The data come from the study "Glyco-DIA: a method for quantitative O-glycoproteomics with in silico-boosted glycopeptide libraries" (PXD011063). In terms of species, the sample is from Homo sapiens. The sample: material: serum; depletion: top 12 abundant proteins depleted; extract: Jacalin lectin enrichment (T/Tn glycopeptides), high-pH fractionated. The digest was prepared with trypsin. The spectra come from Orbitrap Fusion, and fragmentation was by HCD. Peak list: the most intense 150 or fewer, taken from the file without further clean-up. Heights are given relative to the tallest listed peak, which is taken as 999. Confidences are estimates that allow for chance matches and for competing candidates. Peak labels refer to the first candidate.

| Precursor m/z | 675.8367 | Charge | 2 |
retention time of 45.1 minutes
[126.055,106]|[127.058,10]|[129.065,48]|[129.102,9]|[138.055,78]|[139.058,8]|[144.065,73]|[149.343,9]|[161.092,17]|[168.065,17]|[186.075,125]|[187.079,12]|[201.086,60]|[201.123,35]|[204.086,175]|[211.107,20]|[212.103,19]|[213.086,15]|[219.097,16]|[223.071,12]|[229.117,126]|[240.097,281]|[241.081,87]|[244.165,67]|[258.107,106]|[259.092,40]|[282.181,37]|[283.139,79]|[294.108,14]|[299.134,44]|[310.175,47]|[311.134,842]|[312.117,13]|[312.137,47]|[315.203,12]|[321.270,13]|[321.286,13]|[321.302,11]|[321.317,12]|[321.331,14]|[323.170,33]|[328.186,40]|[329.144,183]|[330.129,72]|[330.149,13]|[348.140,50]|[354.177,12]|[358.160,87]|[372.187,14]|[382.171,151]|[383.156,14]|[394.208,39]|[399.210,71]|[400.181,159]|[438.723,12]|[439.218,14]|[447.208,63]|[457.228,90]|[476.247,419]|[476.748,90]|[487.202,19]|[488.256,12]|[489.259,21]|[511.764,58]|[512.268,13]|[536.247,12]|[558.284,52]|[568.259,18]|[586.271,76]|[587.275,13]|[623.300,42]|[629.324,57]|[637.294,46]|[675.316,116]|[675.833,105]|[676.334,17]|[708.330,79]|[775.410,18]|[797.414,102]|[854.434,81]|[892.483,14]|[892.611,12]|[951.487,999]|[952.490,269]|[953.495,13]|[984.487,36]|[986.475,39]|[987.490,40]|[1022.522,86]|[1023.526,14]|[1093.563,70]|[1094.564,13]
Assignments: y2 = 244.165; y3 = 315.203; y6 = 558.284; y7 = 629.324; y9 = 797.414; y9^2 = 399.210; y10 = 854.434; y11 = 951.487; y11^2 = 476.247; y12 = 1022.522; y12^2 = 511.764; y13 = 1093.563; b2 = 258.107; b3 = 329.144; b4 = 400.181; y1-18 = 129.102; b2-18 = 240.097; b2-17 = 241.081; b3-18 = 311.134; b3-17 = 312.117; b4-18 = 382.171; b4-17 = 383.156; b6-18 = 536.247; a4 = 372.187; parent^2 = 675.833; internal AG = 129.065; internal EA = 201.086; internal APGP = 323.170; internal PAAGG = 354.177; internal PGPAA = 394.208; b3-18+i = 312.137; b3+i = 330.149; y11^2+i = 476.748; y12^2+i = 512.268; parent^2+i = 676.334; y11+i = 952.490; y11+2i = 953.495; y12+i = 1023.526; y13+i = 1094.564
Rank 1: EQAAPGPAAGGEAPK
Confidence: 99%
Also possible: none
Calculated mass: 1349.6575 Da; Error: +1.0 ppm; Explained intensity: 68%; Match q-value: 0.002; Source protein: Brain acid soluble protein 1 (BASP1, P80723); Location: 107-121; Protein's organism: Homo sapiens; Neutral mass: 1349.659 Da; Cleavage: one end was not made by the enzyme